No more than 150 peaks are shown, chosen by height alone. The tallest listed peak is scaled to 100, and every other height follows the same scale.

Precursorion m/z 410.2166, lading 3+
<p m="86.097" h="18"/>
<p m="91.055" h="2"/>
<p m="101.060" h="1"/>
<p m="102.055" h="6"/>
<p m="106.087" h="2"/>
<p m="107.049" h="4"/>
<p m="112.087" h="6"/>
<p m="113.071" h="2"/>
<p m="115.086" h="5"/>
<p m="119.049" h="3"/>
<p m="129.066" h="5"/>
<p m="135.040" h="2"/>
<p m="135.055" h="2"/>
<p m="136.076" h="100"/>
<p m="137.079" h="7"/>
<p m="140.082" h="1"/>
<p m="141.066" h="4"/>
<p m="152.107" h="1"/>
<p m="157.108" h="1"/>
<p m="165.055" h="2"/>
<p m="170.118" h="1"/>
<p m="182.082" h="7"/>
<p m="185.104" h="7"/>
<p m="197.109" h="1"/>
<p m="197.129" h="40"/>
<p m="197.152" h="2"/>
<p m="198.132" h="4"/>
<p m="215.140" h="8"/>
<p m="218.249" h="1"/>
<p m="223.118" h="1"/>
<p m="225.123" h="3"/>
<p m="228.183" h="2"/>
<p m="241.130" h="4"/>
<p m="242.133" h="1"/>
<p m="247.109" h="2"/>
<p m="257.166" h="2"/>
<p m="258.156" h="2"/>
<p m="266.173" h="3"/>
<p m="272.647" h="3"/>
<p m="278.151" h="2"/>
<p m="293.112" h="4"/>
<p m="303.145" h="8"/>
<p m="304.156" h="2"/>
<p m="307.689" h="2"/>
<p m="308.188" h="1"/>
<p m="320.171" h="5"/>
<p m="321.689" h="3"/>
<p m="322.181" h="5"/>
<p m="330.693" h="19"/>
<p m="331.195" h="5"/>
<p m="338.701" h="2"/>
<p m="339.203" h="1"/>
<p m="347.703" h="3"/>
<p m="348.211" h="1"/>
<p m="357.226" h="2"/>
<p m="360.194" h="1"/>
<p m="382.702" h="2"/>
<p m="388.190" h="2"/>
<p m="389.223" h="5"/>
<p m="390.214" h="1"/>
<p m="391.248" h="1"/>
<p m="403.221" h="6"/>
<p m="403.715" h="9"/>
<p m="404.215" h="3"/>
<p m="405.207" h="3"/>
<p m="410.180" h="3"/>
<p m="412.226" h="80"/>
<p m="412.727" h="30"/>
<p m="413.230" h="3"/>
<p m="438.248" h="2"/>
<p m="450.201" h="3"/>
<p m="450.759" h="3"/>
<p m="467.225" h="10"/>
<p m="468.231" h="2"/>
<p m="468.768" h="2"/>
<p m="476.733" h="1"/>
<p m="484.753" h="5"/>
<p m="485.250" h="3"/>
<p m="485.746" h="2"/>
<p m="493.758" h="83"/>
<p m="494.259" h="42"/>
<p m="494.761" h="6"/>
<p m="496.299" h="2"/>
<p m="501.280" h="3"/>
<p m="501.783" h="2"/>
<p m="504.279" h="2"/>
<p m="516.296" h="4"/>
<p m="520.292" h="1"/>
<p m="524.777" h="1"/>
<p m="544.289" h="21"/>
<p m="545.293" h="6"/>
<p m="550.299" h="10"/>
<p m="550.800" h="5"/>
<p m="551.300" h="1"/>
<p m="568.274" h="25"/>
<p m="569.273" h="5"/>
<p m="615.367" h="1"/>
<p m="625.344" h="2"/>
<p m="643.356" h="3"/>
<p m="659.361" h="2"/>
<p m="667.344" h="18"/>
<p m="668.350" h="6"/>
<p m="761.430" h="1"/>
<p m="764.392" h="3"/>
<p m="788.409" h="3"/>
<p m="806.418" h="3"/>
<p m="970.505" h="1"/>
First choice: ELYRVTREY (confidence 0.99)
Modifications: none
Chemical formula: C55H85N15O17
Bonds covered: 7 of 8
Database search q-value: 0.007
Taxon: Homo sapiens
Measured neutral mass: 1227.628 Da
Stretches of unproven order: R7-E8
What each peak is: 86.10 = Imm-L/I | 102.06 = a(1) | 112.09 = Imm-R-NH3 | 136.08 = Imm-Y | 137.08 = Imm-Y M+1 | 182.08 = y(1) | 215.14 = a(2) | 225.12 = b(2)-H2O | 258.16 = int TR | 272.65 = b(4)-H2O^2 | 293.11 = y(2)-H2O | 320.17 = int YR | 322.18 = b(5)-H2O^2 | 357.23 = int RVT | 388.19 = b(3)-H2O | 403.22 = y(6)-H2O^2 | 403.72 = y(6)-NH3^2 | 404.22 = y(6)-NH3^2 M+1 | 412.23 = y(6)^2 | 412.73 = y(6)^2 M+1 | 413.23 = y(6)^2 M+2 | 450.20 = y(3)-NH3 | 450.76 = b(7)-H2O^2 | 467.23 = y(3) | 468.23 = y(3) M+1 | 484.75 = y(7)-H2O^2 | 485.25 = y(7)-H2O^2 M+1 | 493.76 = y(7)^2 | 494.26 = y(7)^2 M+1 | 494.76 = y(7)^2 M+2 | 520.29 = int YRVT | 544.29 = b(4)-H2O | 545.29 = b(4)-H2O M+1 | 550.30 = y(8)^2 | 550.80 = y(8)^2 M+1 | 551.30 = y(8)^2 M+2 | 568.27 = y(4) | 569.27 = y(4) M+1 | 643.36 = b(5)-H2O | 667.34 = y(5) | 668.35 = y(5) M+1 | 806.42 = y(6)-NH3

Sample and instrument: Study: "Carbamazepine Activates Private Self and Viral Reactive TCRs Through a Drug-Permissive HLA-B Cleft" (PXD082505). Material from Homo sapiens was analysed. There was no protease digestion in this experiment. Acquisition: HCD on Orbitrap Fusion.